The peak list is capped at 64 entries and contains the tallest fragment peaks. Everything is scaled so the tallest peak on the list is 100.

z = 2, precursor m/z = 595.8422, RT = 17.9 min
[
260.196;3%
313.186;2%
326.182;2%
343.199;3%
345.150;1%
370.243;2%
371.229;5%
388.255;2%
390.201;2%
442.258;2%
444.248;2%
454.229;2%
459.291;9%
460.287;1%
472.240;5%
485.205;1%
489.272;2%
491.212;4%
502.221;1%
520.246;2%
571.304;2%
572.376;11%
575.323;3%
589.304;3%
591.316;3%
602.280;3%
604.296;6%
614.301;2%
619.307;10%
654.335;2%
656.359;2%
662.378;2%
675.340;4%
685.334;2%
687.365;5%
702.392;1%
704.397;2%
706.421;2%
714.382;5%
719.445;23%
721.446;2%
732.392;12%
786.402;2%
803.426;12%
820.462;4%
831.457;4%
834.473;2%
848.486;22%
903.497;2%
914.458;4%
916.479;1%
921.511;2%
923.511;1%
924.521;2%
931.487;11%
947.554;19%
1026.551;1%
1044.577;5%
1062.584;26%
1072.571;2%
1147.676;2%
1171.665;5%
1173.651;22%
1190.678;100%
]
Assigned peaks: 260.196: y2, 388.255: y3, 459.291: y4, 572.376: y5, 719.445: y6, 848.486: y7, 947.554: y8, 1062.584: y9, 343.199: b3, 472.240: b4, 619.307: b5, 732.392: b6, 803.426: b7, 931.487: b8, 1044.577: b9, 370.243: y3-H2O, 371.229: y3-NH3, 831.457: y7-NH3, 454.229: b4-H2O, 602.280: b5-NH3, 714.382: b6-H2O, 786.402: b7-NH3, 914.458: b8-NH3, 1026.551: b9-H2O, 444.248: a4, 591.316: a5, 704.397: a6, 903.497: a8, 1190.678: precursor, 313.186: int(LAQ), 390.201: int(EFL), 489.272: int(VEFL), 491.212: int(DVEF)
Match: KDVEFLAQLK - 99%
Mods: none
Precursor error: -0.7 ppm
Explained intensity: 78%
Source protein: Phosphatidylinositol 5-phosphate 4-kinase type-2 alpha (Pip4k2a, O70172)
Protein's organism: Mus musculus
Observed mass: 1189.670 Da
Stretches of unproven order: none

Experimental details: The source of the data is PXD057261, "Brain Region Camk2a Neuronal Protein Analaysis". The analysed material came from Mus musculus. Digestion of the proteins employed trypsin. What were the spectra measured on? timsTOF Pro.